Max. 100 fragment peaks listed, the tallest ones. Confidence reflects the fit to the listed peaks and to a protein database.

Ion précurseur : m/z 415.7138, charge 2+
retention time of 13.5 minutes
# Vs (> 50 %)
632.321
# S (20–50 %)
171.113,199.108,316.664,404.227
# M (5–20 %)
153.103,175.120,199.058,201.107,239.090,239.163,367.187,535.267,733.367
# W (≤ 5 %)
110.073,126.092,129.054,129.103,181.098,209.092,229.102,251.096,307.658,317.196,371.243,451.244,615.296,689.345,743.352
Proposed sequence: PTPMSAAR (0.99)
Modified residues: none
Formula: C34H59N11O11S
Monoisotopic mass: 829.4116 Da
Precursor error: +1.7 ppm
Backbone bonds with an ion: 6 of 7
Protein's organism: Homo sapiens
Precursor neutral mass: 829.413 Da
Order not shown by the fragments: none
Peak annotations: 171.113 [a2]; 175.120 [y1]; 181.098 [b2-H2O]; 199.108 [b2]; 201.107 [PM-CO internal]; 229.102 [PM internal]; 307.658 [y6-H2O++]; 316.664 [y6++]; 317.196 [y3]; 367.187 [y7++]; 404.227 [y4]; 535.267 [y5]; 615.296 [y6-NH3]; 632.321 [y6]; 733.367 [y7]

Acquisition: The analysed material came from Homo sapiens. These are HCD spectra.